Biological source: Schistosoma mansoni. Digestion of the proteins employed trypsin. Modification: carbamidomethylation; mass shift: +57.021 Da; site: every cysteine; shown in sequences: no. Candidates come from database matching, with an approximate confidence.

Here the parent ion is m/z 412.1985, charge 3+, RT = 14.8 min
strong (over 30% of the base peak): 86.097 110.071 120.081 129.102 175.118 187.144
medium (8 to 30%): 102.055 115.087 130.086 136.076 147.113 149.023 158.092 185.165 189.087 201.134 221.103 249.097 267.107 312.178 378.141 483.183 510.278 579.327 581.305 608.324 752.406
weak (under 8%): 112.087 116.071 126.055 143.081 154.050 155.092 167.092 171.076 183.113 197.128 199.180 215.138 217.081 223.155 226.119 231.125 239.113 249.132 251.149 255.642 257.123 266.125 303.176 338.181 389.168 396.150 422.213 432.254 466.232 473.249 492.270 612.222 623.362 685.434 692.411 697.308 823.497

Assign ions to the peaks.
86.097: imm(L/I)
102.055: imm(E)
110.071: imm(H)
112.087: imm(R-NH3)
158.092: y1-NH3
175.118: y1
189.087: a2
217.081: b2
255.642: y4++
303.176: y5-H2O++
312.178: y2
378.141: internal EEH-H2O
396.150: internal EEH
483.183: b4
492.270: y4-H2O
510.278: y4
612.222: b5
623.362: y5
752.406: y6

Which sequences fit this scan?
SEEHELPTHR
ID confidence: confident, 99%
Lower-ranked matches: n/a

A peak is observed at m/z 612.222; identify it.
Identity of m/z 612.222: b5 - the first 5 residues (SEEHE), charge 1+.